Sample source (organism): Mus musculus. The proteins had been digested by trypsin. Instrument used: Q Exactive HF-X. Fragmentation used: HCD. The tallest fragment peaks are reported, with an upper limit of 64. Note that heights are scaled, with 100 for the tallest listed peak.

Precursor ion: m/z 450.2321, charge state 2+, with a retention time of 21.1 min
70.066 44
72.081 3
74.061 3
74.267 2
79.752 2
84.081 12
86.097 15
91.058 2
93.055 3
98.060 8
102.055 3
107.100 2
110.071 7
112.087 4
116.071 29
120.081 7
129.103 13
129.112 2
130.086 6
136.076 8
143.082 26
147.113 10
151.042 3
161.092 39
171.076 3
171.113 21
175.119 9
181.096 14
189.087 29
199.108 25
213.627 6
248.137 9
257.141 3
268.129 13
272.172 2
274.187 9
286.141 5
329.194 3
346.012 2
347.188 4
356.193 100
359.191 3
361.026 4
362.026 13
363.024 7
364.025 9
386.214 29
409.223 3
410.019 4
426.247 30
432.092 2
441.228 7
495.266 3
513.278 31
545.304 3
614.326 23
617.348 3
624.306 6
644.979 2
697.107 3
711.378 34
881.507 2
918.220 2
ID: STPTSPGPR, near certain, 99%
Chemical formula: C37H62N12O14 | Intensity explained: 64% | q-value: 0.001 | Organism: Mus musculus | Observed mass: 898.450 Da | Order taken from the database: S1-T2
Matched peaks:
  70.066 Imm-P
  74.061 Imm-T
  112.087 Imm-R-NH3
  129.112 Imm-R
  161.092 a2
  171.076 b2-H2O
  171.113 internal-TP-CO
  175.119 y1
  181.096 internal-TP-H2O
  189.087 b2
  199.108 internal-TP
  213.627 y4²⁺
  248.137 y5-H2O²⁺
  257.141 y5²⁺
  268.129 b3-H2O
  272.172 y2
  286.141 b3
  329.194 y3
  347.188 y7-H2O²⁺
  356.193 y7²⁺
  409.223 y4-NH3
  426.247 y4
  441.228 precursor-H2O²⁺
  495.266 y5-H2O
  513.278 y5
  614.326 y6
  711.378 y7